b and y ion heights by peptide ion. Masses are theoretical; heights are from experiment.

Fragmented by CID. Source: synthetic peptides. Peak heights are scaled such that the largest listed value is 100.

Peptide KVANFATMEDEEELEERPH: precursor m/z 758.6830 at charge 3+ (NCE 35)
(228.1707,1) [b2];
(253.1295,12) [y2];
(269.6403,5) [y4++];
(299.2078,2) [b3];
(316.1818,2) [b6++];
(334.1616,1) [y5++];
(390.7036,5) [y6++];
(409.2306,13) [y3];
(413.2507,2) [b4];
(432.2258,1) [b8++];
(455.2249,4) [y7++];
(538.2732,27) [y4];
(554.2606,4) [b10++];
(560.3191,7) [b5];
(584.2675,18) [y9++];
(618.7819,3) [b11++];
(631.3562,12) [b6];
(641.7809,8) [y10++];
(667.3158,55) [y5];
(683.3032,11) [b12++];
(706.3022,13) [y11++];
(732.4039,32) [b7];
(747.8245,27) [b13++];
(780.3999,36) [y6];
(804.3665,5) [b14++];
(822.3463,16) [y13++];
(857.8649,24) [y14++];
(863.4444,11) [b8];
(868.8878,3) [b15++];
(909.4424,19) [y7];
(931.3991,21) [y15++];
(933.4091,8) [b16++];
(988.4205,20) [y16++];
(992.4870,12) [b9];
(1011.4597,78) [b17++];
(1023.9391,72) [y17++];
(1038.4851,15) [y8];
(1059.9861,41) [b18++];
(1073.4733,100) [y18++];
(1107.5139,11) [b10];
(1167.5277,7) [y9];
(1236.5565,8) [b11];
(1282.5546,5) [y10];
(1365.5991,5) [b12];
(1411.5972,2) [y11];
(1494.6417,5) [b13];
(1542.6377,1) [y12];
(1607.7257,1) [b14];
(1643.6853,1) [y13];
(1714.7224,1) [y14];
(1736.7683,1) [b15]

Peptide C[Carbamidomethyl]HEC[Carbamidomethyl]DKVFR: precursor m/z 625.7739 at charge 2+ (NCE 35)
(175.1190,2) [y1];
(275.1790,8) [y4++];
(294.0887,1) [b4++];
(298.0968,56) [b2];
(322.1874,27) [y2];
(332.6925,3) [y5++];
(421.2558,21) [y3];
(427.1394,31) [b3];
(465.1838,6) [b7++];
(477.2291,9) [y7++];
(538.7180,22) [b8++];
(545.7585,59) [y8++];
(549.3508,87) [y4];
(587.1701,28) [b4];
(664.3777,22) [y5];
(702.1970,57) [b5];
(824.4083,56) [y6];
(830.2920,12) [b6];
(929.3604,13) [b7];
(953.4509,100) [y7];
(1076.4288,19) [b8]

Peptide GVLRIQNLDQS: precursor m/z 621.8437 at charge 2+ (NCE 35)
(234.1084,5) [y2];
(270.1812,1) [b3];
(270.1868,1) [b5++];
(334.2161,1) [b6++];
(349.1354,9) [y3];
(391.2376,1) [b7++];
(426.2823,8) [b4];
(447.7796,4) [b8++];
(462.2195,6) [y4];
(487.2567,1) [y8++];
(505.2931,11) [b9++];
(539.3664,11) [b5];
(543.7988,5) [y9++];
(569.3224,100) [b10++];
(576.2624,20) [y5];
(593.3329,6) [y10++];
(667.4250,41) [b6];
(704.3210,5) [y6];
(781.4679,17) [b7];
(817.4050,5) [y7];
(894.5519,41) [b8];
(973.5061,2) [y8];
(1009.5789,24) [b9];
(1086.5902,1) [y9];
(1137.6375,1) [b10]

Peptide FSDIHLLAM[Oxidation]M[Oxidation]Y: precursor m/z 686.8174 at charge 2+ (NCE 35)
(235.1077,3) [b2];
(300.6425,1) [b5++];
(329.1166,43) [y2];
(350.1347,6) [b3];
(357.1845,1) [b6++];
(449.2451,2) [b8++];
(463.2187,4) [b4];
(476.1520,55) [y3];
(512.2537,1) [y8++];
(522.7628,27) [b9++];
(547.1891,73) [y4];
(569.7672,3) [y9++];
(596.2805,85) [b10++];
(600.2776,17) [b5];
(613.2832,5) [y10++];
(660.2731,22) [y5];
(713.3617,27) [b6];
(773.3572,15) [y6];
(826.4457,100) [b7];
(897.4828,65) [b8];
(910.4161,16) [y7];
(1023.5002,6) [y8];
(1044.5183,52) [b9];
(1138.5271,7) [y9];
(1191.5537,5) [b10];
(1225.5592,2) [y10]

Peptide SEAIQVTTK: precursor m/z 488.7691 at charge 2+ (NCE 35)
(147.1128,1) [y1];
(217.0819,41) [b2];
(248.1605,6) [y2];
(288.1190,23) [b3];
(345.2133,1) [y6++];
(349.2082,11) [y3];
(380.7318,5) [y7++];
(401.2031,18) [b4];
(445.2531,2) [y8++];
(448.2766,14) [y4];
(529.2617,6) [b5];
(576.3351,44) [y5];
(628.3301,7) [b6];
(689.4192,25) [y6];
(729.3777,6) [b7];
(760.4564,100) [y7];
(830.4254,1) [b8];
(889.4989,1) [y8]

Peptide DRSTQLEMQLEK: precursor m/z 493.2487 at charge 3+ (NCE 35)
(147.1128,7) [y1];
(180.0873,1) [b3++];
(195.1234,1) [y3++];
(259.1526,9) [y4++];
(276.1554,14) [y2];
(294.6404,23) [b5++];
(324.6729,9) [y5++];
(351.1825,52) [b6++];
(359.1674,4) [b3];
(389.1942,29) [y6++];
(389.2395,29) [y3];
(415.7038,100) [b7++];
(445.7362,26) [y7++];
(460.2150,11) [b4];
(509.7655,4) [y8++];
(517.2980,13) [y4];
(545.2533,19) [b9++];
(560.2894,2) [y9++];
(588.2736,38) [b5];
(601.7953,24) [b10++];
(603.8054,4) [y10++];
(648.3385,58) [y5];
(666.3167,47) [b11++];
(701.3577,16) [b6];
(777.3811,38) [y6];
(830.4003,7) [b7];
(890.4652,11) [y7];
(961.4407,4) [b8];
(1089.4994,1) [b9]

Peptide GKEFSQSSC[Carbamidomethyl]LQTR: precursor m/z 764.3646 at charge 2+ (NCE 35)
(276.1666,12) [y2];
(315.1663,15) [b3];
(339.1663,1) [b6++];
(404.2252,17) [y3];
(426.1983,2) [b8++];
(426.2056,2) [y7++];
(462.2347,17) [b4];
(490.2349,2) [y8++];
(517.3093,15) [y4];
(533.7509,2) [y9++];
(549.2667,7) [b5];
(562.7557,1) [b10++];
(607.2852,1) [y10++];
(671.8065,2) [y11++];
(677.3088,39) [b12++];
(677.3253,39) [b6];
(677.3399,39) [y5];
(735.8539,12) [y12++];
(851.3893,100) [b8];
(851.4040,100) [y7];
(979.4626,38) [y8];
(1011.4200,5) [b9];
(1066.4946,79) [y9];
(1124.5040,8) [b10];
(1213.5630,62) [y10];
(1252.5626,13) [b11];
(1342.6056,31) [y11];
(1353.6104,6) [b12]

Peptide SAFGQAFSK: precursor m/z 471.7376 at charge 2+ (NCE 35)
(147.1128,1) [y1];
(159.0764,10) [b2];
(234.1448,5) [y2];
(290.6581,1) [y5++];
(306.1448,8) [b3];
(319.1689,1) [y6++];
(363.1663,2) [b4];
(381.2133,4) [y3];
(392.7030,100) [y7++];
(428.2216,4) [y8++];
(452.2504,7) [y4];
(491.2249,2) [b5];
(562.2620,2) [b6];
(580.3090,5) [y5];
(637.3304,34) [y6];
(709.3304,3) [b7];
(784.3988,50) [y7];
(796.3624,2) [b8];
(855.4359,1) [y8]

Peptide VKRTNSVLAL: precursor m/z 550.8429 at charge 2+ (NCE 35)
(203.1390,4) [y2];
(228.1707,1) [b2];
(300.1848,1) [b5++];
(316.2231,3) [y3];
(343.7008,1) [b6++];
(384.2718,5) [b3];
(393.2350,6) [b7++];
(437.2613,1) [y8++];
(449.7771,52) [b8++];
(485.2956,100) [b9++];
(485.3195,100) [b4];
(501.3087,1) [y9++];
(502.3235,1) [y5];
(599.3624,2) [b5];
(616.3665,1) [y6];
(686.3944,2) [b6];
(717.4141,1) [y7];
(785.4628,16) [b7];
(873.5153,3) [y8];
(898.5469,13) [b8];
(969.5840,2) [b9];
(1001.6102,1) [y9]

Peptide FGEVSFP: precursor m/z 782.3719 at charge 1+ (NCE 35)
(263.1390,1) [y2];
(334.1397,1) [b3];
(350.1711,1) [y3];
(433.2082,4) [b4];
(449.2395,1) [y4];
(520.2402,5) [b5];
(578.2820,1) [y5];
(635.3035,1) [y6];
(667.3086,100) [b6]

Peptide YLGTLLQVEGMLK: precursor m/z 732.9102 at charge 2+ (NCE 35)
(260.1969,7) [y2];
(277.1547,14) [b2];
(334.1761,4) [b3];
(391.2374,5) [y3];
(402.7178,1) [y7++];
(435.2238,11) [b4];
(448.2588,29) [y4];
(459.2599,1) [y8++];
(515.8019,1) [y9++];
(548.3079,18) [b5];
(566.3257,1) [y10++];
(577.3014,33) [y5];
(594.8365,12) [y11++];
(651.3785,11) [y12++];
(661.3920,19) [b6];
(676.3698,33) [y6];
(789.4505,11) [b7];
(804.4284,66) [y7];
(888.5189,13) [b8];
(917.5125,100) [y8];
(1017.5615,19) [b9];
(1030.5966,42) [y9];
(1074.5830,5) [b10];
(1131.6442,14) [y10];
(1188.6656,92) [y11];
(1205.6234,9) [b11];
(1301.7498,3) [y12];
(1318.7075,13) [b12]

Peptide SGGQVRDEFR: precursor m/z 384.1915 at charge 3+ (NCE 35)
(145.0608,19) [b2];
(161.5973,1) [y2++];
(175.1190,1) [y1];
(202.0822,3) [b3];
(293.1588,2) [b6++];
(322.1874,12) [y2];
(330.1408,6) [b4];
(350.6723,2) [b7++];
(361.6826,15) [y5++];
(411.2169,26) [y6++];
(415.1936,2) [b8++];
(429.2092,2) [b5];
(451.2299,3) [y3];
(475.2462,22) [y7++];
(488.7278,1) [b9++];
(503.7569,100) [y8++];
(566.2569,3) [y4];
(585.3104,1) [b6];
(700.3373,1) [b7]

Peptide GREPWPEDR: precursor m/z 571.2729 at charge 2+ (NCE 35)
(175.1190,40) [y1];
(214.1299,15) [b2];
(290.1459,62) [y2];
(313.6559,1) [b5++];
(343.1725,27) [b3];
(351.6639,3) [y5++];
(362.1823,3) [b6++];
(400.1903,12) [y6++];
(419.1885,5) [y3];
(440.2252,7) [b4];
(464.7116,6) [y7++];
(484.2170,12) [b8++];
(516.2413,41) [y4];
(542.7621,40) [y8++];
(626.3045,35) [b5];
(702.3206,5) [y5];
(723.3573,4) [b6];
(799.3734,72) [y6];
(852.3999,100) [b7];
(928.4159,18) [y7];
(967.4268,82) [b8];
(1084.5171,1) [y8]

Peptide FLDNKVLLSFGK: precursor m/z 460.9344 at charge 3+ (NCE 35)
(147.1128,1) [y1];
(176.1050,1) [y3++];
(204.1343,1) [y2];
(219.6210,1) [y4++];
(261.1598,9) [b2];
(276.1630,3) [y5++];
(309.6659,1) [b5++];
(332.7050,2) [y6++];
(351.2027,3) [y3];
(359.2001,4) [b6++];
(376.1867,3) [b3];
(382.2393,1) [y7++];
(415.7422,8) [b7++];
(438.2347,19) [y4];
(446.2867,3) [y8++];
(472.2842,2) [b8++];
(490.2296,1) [b4];
(503.3082,11) [y9++];
(515.8002,1) [b9++];
(551.3188,21) [y5];
(560.8217,100) [y10++];
(589.3344,1) [b10++];
(617.3637,17) [y11++];
(617.8452,17) [b11++];
(618.3246,5) [b5];
(664.4028,10) [y6];
(717.3930,6) [b6];
(763.4713,2) [y7];
(830.4771,4) [b7];
(891.5662,1) [y8];
(943.5612,1) [b8];
(1030.5931,1) [b9]